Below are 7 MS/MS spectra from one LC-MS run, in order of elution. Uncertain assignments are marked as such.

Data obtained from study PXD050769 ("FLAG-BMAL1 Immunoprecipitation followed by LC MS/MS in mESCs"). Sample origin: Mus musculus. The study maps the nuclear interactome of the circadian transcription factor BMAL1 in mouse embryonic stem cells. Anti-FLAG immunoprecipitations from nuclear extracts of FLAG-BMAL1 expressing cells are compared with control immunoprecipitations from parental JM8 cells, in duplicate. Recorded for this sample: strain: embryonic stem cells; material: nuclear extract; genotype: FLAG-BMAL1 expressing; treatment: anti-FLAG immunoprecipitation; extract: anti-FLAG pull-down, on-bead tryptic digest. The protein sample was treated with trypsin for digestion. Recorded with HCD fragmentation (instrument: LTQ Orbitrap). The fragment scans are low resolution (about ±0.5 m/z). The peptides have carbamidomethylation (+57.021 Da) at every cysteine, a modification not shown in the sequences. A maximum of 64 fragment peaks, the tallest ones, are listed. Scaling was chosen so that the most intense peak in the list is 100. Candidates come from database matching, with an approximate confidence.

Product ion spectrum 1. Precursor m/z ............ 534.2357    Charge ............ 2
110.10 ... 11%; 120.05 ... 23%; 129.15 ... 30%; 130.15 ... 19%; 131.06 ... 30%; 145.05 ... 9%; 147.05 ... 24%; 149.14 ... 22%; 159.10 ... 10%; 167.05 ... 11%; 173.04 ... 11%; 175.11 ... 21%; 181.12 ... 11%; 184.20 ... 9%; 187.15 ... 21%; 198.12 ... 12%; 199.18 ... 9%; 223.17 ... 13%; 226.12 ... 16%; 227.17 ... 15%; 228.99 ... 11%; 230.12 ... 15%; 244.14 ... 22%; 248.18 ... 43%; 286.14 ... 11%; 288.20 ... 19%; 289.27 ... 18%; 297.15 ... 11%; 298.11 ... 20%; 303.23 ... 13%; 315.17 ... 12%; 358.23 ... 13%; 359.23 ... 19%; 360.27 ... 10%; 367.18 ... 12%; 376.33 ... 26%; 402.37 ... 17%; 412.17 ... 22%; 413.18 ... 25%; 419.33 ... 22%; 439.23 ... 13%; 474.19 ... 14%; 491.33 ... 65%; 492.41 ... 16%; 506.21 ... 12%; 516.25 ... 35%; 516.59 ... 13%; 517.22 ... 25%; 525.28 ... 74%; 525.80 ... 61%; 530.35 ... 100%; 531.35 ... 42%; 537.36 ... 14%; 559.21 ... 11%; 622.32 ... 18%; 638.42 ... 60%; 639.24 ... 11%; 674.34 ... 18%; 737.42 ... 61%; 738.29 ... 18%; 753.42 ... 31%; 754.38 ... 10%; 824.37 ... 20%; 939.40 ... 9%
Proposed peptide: QDADFN(+0.98)QTK
Probability correct: 0.98
Competing matches: n/a
Annotated peaks:
y1 +K: 147.05
y2 +T: 248.18
y3 +Q: 376.33
y4 +N(+0.98): 491.33
y5 +F: 638.42
y6 +D: 753.42
y7 +A: 824.37
y8 +D: 939.40
b2 +QD: 244.14
b3 +A: 315.17
y1-H2O: 129.15
y3-H2O: 358.23
y3-NH3: 359.23
b2-H2O: 226.12
b3-H2O: 297.15
b3-NH3: 298.11
b4-H2O: 412.17
b4-NH3: 413.18
b5-H2O: 559.21
b6-H2O: 674.34
prec-H2O 2+: 525.28
immonium F: 120.05
y4 isotope: 492.41
y5 isotope: 639.24
y6 isotope: 754.38

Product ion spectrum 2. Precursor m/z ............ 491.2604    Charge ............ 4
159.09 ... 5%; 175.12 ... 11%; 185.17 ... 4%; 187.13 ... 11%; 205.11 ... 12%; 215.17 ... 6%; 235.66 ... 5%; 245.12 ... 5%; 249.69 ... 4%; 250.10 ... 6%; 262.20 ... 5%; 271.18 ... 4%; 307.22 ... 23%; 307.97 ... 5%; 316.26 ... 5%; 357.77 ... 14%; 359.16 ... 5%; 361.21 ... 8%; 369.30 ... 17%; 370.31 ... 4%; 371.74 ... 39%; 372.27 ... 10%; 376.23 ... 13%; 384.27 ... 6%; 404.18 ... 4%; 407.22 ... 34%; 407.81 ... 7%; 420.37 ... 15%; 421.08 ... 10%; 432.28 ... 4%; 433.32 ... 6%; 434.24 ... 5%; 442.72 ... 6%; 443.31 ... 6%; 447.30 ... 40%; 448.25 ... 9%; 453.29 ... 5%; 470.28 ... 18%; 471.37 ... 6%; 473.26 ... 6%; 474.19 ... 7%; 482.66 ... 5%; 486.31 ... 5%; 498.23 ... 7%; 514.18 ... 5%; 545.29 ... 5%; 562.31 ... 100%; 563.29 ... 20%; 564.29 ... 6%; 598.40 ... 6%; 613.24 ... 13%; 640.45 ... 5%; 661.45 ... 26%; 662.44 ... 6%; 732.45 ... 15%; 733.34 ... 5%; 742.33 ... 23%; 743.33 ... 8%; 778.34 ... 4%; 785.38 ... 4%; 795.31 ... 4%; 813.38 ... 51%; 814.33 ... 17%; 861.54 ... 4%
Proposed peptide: ERPQSPGKQESPGITPPR picked at isotope +1
Probability correct: 0.65
Competing matches: n/a
Annotated peaks:
y1 +R: 175.12
y3 +PP: 369.30
y4 +T: 470.28
y6 +GI: 640.45
b5: 598.40
b11 2+: 613.24
b12 2+ +P: 661.45
y4-NH3: 453.29
y3 isotope: 370.31
y4 isotope: 471.37

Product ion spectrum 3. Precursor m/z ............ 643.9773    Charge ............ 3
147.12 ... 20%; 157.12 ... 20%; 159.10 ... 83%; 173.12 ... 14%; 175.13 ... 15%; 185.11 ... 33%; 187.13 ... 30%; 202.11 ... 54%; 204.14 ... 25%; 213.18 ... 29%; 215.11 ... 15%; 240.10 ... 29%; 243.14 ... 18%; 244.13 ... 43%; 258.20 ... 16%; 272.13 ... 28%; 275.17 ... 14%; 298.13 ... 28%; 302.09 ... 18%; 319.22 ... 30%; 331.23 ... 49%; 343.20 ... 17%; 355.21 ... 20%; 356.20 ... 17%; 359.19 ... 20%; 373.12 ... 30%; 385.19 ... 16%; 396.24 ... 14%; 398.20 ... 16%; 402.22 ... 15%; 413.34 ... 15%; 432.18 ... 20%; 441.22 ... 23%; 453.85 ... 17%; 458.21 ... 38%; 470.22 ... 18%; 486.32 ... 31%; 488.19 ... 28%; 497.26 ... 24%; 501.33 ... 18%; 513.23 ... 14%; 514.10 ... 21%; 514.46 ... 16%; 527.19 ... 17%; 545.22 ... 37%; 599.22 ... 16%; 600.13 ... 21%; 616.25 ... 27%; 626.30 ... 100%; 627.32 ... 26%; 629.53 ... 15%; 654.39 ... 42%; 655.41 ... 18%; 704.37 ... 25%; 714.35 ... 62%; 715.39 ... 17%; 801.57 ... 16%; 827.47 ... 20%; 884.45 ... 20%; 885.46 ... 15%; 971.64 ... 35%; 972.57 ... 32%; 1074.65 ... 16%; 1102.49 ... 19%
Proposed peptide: EICQLSNEAGIAENQPR picked at isotope +1
Probability correct: 0.99
Competing matches: n/a
Annotated peaks:
y1 +R: 175.13
y2 +P: 272.13
y6: 714.35
y7 +I: 827.47
y8 +G: 884.45
y11 2+ +NEA: 600.13
b2 +EI: 243.14
b8 2+: 488.19
b10 +AG: 1102.49
y1-H2O: 157.12
y4-NH3: 497.26
b3-H2O: 385.19
b4-H2O: 513.23
a2: 215.11
y4 or b9-H2O 2+: 514.46
b5-H2O or y5-NH3: 626.30
y6 isotope: 715.39
y8 isotope: 885.46

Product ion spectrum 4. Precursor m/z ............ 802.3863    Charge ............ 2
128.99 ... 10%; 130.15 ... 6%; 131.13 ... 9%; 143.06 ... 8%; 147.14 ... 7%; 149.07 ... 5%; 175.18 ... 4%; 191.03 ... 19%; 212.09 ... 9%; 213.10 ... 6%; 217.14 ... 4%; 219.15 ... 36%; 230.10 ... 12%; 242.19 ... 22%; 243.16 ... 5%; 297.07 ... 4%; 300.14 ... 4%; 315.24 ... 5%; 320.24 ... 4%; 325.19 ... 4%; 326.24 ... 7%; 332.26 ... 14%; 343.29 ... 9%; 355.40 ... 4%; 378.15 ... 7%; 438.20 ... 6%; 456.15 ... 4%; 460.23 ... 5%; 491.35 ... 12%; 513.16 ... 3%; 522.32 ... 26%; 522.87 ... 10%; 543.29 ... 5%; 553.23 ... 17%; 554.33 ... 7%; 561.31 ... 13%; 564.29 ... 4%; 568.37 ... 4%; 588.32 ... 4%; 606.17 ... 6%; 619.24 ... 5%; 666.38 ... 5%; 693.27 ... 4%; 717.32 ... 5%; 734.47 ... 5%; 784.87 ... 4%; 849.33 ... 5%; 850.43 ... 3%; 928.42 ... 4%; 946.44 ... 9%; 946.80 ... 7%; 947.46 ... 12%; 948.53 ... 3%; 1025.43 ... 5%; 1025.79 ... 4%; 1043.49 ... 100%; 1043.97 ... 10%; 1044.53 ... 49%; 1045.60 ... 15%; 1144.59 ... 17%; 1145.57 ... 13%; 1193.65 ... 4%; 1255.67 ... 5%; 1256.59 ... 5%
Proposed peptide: SMLQTPPDQN(+0.98)LSGSK
Probability correct: 0.95
Competing matches: n/a
Annotated peaks:
y1 +K: 147.14
y4 +SGS: 378.15
y5 +L: 491.35
y7 +QN(+0.98): 734.47
y9 +PD: 946.44
y10 +P: 1043.49
y10 2+: 522.32
y11 +T: 1144.59
b2 +SM: 219.15
b3 +L: 332.26
b4 +Q: 460.23
b5 +T: 561.31
y2-NH3: 217.14
y6-H2O: 588.32
y7-NH3: 717.32
y9-H2O: 928.42
y10-H2O: 1025.43
y12-NH3: 1255.67
b5-H2O: 543.29
a2: 191.03
y11 isotope: 1145.57

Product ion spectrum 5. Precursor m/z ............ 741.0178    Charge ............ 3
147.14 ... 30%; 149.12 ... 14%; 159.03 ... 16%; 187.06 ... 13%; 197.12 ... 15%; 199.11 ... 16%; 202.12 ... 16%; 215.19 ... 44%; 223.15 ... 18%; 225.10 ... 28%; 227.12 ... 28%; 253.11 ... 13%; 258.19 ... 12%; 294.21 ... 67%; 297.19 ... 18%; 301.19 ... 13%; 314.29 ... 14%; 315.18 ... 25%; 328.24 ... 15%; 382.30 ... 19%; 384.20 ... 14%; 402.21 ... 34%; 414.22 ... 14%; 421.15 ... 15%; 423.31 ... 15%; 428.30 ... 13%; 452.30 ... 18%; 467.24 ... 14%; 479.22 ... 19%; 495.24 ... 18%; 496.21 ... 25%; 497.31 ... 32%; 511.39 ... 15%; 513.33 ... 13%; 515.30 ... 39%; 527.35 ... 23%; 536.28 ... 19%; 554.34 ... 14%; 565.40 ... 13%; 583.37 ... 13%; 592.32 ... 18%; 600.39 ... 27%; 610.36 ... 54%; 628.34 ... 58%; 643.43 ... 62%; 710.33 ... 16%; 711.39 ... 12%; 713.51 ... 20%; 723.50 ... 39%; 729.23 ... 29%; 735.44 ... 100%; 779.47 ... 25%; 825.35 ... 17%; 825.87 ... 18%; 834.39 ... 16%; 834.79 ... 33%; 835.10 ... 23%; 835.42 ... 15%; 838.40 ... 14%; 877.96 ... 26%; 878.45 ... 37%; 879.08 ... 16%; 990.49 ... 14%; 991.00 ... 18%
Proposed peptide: ELSHSPPREN(+0.98)SFESSLEFK
Probability correct: 0.70
Competing matches: n/a
Annotated peaks:
y1 +K: 147.14
y2 +F: 294.21
y3 +E: 423.31
y4 +L: 536.28
y6 +SS: 710.33
y14 2+: 834.79
y15 2+ +S: 877.96
b4: 467.24
b5 +S: 554.34
b17 3+: 643.43
a2: 215.19
prec-H2O 3+: 735.44

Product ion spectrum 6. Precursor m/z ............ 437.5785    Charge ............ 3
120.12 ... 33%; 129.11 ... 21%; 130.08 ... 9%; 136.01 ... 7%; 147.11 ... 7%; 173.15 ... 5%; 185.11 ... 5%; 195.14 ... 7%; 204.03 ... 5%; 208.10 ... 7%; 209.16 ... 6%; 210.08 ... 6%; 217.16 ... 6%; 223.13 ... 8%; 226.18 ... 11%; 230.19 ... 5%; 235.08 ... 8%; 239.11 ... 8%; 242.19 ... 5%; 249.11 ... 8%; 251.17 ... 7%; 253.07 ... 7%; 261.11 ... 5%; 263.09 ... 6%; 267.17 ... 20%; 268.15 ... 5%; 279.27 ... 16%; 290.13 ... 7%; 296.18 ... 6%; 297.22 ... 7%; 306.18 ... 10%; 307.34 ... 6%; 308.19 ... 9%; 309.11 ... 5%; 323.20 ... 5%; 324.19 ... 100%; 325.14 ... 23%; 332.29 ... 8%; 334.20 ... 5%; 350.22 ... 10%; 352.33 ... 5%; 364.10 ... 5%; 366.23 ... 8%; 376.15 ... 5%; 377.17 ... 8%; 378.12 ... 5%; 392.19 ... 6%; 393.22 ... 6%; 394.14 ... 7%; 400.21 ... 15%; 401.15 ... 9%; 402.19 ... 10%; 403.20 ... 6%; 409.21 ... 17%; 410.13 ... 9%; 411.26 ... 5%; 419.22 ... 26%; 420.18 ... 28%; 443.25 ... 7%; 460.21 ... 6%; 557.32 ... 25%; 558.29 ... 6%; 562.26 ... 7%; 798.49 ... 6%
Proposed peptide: FDHIKLPQANK
Probability correct: 0.99
Competing matches: n/a
Annotated peaks:
y1 +K: 147.11
y2 +N: 261.11
y3 +A: 332.29
y4 +Q: 460.21
y5 +P: 557.32
y5 2+: 279.27
y7 +KL: 798.49
y7 3+: 267.17
b2 +FD: 263.09
b3 +H: 400.21
y1-H2O: 129.11
immonium F: 120.12
y5 isotope: 558.29

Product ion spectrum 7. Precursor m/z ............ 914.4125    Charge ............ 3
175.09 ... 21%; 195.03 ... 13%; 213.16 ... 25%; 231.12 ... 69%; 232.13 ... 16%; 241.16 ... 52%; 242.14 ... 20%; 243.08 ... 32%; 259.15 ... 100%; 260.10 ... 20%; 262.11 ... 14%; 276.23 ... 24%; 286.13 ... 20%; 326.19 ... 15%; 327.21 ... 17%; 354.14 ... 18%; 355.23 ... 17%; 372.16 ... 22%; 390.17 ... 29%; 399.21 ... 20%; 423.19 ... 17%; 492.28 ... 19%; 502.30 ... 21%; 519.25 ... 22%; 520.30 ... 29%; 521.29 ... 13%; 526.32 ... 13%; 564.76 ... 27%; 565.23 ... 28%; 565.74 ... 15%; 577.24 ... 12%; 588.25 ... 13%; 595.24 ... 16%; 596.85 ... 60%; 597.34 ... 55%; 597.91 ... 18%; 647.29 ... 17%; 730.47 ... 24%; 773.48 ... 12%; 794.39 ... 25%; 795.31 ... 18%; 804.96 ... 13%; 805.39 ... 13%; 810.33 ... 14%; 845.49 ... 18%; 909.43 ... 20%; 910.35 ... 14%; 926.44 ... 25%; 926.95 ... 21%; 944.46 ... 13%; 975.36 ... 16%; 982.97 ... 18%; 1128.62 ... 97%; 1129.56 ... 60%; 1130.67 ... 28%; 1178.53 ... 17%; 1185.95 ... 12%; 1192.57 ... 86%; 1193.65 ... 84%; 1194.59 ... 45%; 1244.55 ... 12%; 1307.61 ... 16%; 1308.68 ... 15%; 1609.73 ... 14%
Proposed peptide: EELNGSFLN(+0.98)QTEADPSVDM(+15.99)KEQSR
Probability correct: 0.65
Competing matches: EELNGSFLNQ(+0.98)TEADPSVDM(+15.99)KEQSR (confidence 0.20)
Positional isomers that this scan does not fully resolve.
Annotated peaks (best match):
y1 +R: 175.09
y2 +S: 262.11
y3 +Q: 390.17
y4 +E: 519.25
y5 +K: 647.29
y6 +M(+15.99): 794.39
y7 +D: 909.43
y10 +PSV: 1192.57
y10 2+: 596.85
y11 +D: 1307.61
y14 2+ +TEA: 804.96
y16 2+ +N(+0.98)Q: 926.44
y17 2+ +L: 982.97
y20 2+ +GSF: 1128.62
y21 2+ +N: 1185.95
b2 +EE: 259.15
b3 +L: 372.16
y4-NH3: 502.30
b2-H2O: 241.16
b3-H2O: 354.14
a2: 231.12
y7 isotope: 910.35
y11 isotope: 1308.68